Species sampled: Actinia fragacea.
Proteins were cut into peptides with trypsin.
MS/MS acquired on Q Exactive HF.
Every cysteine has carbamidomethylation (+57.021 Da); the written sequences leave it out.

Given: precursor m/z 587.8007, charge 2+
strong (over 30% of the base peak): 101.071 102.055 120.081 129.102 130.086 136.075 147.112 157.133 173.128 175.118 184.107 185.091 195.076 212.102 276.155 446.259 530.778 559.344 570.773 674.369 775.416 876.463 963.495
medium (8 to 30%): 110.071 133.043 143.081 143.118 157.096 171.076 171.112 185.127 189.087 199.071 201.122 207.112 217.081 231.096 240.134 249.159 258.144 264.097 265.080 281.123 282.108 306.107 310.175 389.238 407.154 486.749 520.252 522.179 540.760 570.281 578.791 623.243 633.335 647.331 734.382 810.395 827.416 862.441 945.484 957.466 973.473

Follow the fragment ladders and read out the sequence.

The precursor appears at m/z 587.8007 with charge 2+; its neutral mass is 1173.587 Da.

y series, C-terminal residue first, counted from water plus a proton (19.018):
y1 147.112: +128.094 = K
y2 276.155: +129.043 = E
y3 389.238: +113.083 = L/I
y4 446.259: +57.021 = G
y5 559.344: +113.085 = L/I
y6 674.369: +115.025 = D
y7 775.416: +101.047 = T
y8 876.463: +101.047 = T
y9 963.495: +87.032 = S
Delta (MH+ - last y): 211.10 = a gap that may be N + P (this step gives no order)

Partial sequence: [211.10 Da]STTDLGLEK. Leu and Ile weigh the same, so both are written L.

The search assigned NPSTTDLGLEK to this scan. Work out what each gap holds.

211.10: NP, 211.096 by calculation
Its calculated mass is 1173.588 Da, and the precursor gives 1173.587.

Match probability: 0.99
Interpreted peaks: 963.495 -> y9 | 147.112 -> y1 | 129.102 -> y1-H2O | 559.344 -> y5 | 876.463 -> y8 | 775.416 -> y7 | 674.369 -> y6 | 446.259 -> y4 | 212.102 -> b2 | 530.778 -> y10++ | 195.076 -> b2-NH3 | 276.155 -> y2 | 184.107 -> a2 | 130.086 -> y1-NH3 | 185.091 -> internal PS | 102.055 -> Imm-E | 282.108 -> b3-NH3 | 258.144 -> y2-H2O | 171.112 -> internal LG | 189.087 -> internal ST | 171.076 -> internal ST-H2O | 389.238 -> y3 | 217.081 -> internal TD | 157.096 -> internal PS-CO | 945.484 -> y9-H2O | 143.118 -> internal LG-CO | 199.071 -> internal TD-H2O | 281.123 -> b3-H2O | 578.791 -> p-H2O++
Likely interfering peptide: ALQQTIQNMK [z=2] - 185.127 -> b2 | 520.252 -> y4 | 633.335 -> y5 | 734.382 -> y6 | 862.441 -> y7